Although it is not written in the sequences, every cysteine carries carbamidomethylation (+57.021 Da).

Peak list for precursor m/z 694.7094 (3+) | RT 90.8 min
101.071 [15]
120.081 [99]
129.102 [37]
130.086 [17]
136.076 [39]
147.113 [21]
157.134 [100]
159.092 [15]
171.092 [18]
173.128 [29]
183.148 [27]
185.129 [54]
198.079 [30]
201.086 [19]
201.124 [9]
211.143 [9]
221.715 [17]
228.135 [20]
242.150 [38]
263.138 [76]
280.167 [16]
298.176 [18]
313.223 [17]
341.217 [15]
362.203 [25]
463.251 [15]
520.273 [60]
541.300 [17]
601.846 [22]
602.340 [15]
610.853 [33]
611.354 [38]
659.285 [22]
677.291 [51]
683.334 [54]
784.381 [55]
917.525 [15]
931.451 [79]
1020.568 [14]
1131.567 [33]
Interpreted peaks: 147.113 y1 +K | 362.203 y3 +SQ | 463.251 y4 +T | 520.273 y5 +G | 683.334 y6 +Y | 784.381 y7 +T | 931.451 y8 +F | 1131.567 y10 +SI | 185.129 b2 +AI | 242.150 b3 +G | 341.217 b4 +V | 541.300 b6 +AE | 129.102 y1-18 | 130.086 y1-17 | 1020.568 b11-18 | 157.134 a2 | 313.223 a4 | 173.128 internal LS-28 | 183.148 internal PL-28 | 201.086 internal AE | 201.124 internal LS | 211.143 internal PL | 228.135 internal GVA | 280.167 internal PLS-18 | 298.176 internal PLS | 101.071 Imm-Q | 120.081 Imm-F | 136.076 Imm-Y
Best candidate: AIGVAEPLSISIFTYGTSQK
Confidence: 0.99
Mods: none | Formula: C95H152N22O30 | Monoisotopic mass: 2081.1045 Da | Protein: S-adenosylmethionine synthase isoform type-1 (MAT1A, Q00266) | Protein positions: 321-340 | Protein's organism: Homo sapiens | Residues whose order the peaks leave open: A1-I2, A5-E6, P7-I10, S11-I12, S18-Q19

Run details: The sample comes from Homo sapiens. The sample: material: liver tissue; method: LC-MS/MS, Q Exactive HF. Fragment ions were generated by HCD.